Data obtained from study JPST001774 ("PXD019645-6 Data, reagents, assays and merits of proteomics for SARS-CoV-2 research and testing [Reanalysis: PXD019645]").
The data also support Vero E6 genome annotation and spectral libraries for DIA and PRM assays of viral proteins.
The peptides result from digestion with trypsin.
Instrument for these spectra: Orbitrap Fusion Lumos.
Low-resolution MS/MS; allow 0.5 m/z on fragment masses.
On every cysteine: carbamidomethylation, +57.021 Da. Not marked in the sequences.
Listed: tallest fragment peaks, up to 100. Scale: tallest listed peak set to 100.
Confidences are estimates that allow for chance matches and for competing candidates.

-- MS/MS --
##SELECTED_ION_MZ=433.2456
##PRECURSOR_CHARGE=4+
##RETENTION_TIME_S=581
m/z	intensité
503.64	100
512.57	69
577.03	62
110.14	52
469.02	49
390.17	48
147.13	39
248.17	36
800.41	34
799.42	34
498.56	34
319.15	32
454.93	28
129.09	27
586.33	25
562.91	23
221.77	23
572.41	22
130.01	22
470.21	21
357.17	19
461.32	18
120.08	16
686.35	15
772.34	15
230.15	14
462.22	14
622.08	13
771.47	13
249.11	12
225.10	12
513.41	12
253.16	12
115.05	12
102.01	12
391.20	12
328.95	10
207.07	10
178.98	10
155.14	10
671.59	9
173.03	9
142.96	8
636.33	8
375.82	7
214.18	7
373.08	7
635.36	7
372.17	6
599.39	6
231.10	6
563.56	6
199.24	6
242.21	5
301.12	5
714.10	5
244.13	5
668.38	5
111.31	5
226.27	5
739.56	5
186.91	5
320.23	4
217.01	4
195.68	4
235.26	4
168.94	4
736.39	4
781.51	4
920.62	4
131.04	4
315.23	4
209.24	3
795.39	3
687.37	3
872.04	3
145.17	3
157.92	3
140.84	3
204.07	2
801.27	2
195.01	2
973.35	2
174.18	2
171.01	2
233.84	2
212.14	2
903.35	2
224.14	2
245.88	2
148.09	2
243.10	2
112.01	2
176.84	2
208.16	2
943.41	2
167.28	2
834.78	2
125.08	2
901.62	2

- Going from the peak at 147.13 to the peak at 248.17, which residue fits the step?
  The peaks are 101.04 apart, matching threonine (T) with residue mass 101.05.

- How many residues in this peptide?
  It contains 16 residues.

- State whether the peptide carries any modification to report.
  No, none to report.

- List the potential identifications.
  LRSLESLHSFVAAATK (prob. 0.99)

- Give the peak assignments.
  b9^2+ at 512.57; immonium H at 110.14; b8^2+ at 469.02; y4 at 390.17; y1 at 147.13; y2 at 248.17; b7 at 799.42; y3 at 319.15; y1-H2O at 129.09; b3 at 357.17; y5 at 461.32; immonium F at 120.08; b6 at 686.35; y2-H2O at 230.15; a7 at 771.47; b2-NH3 at 253.16; y4 13C at 391.20; b3^2+ at 178.98; b11^2+ at 635.36; b5 at 599.39; a2 at 242.21; y3-H2O at 301.12; b6-H2O at 668.38; b7-H2O at 781.51

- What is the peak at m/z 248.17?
  m/z 248.17: y2, the last 2 residues (TK), charge 1+.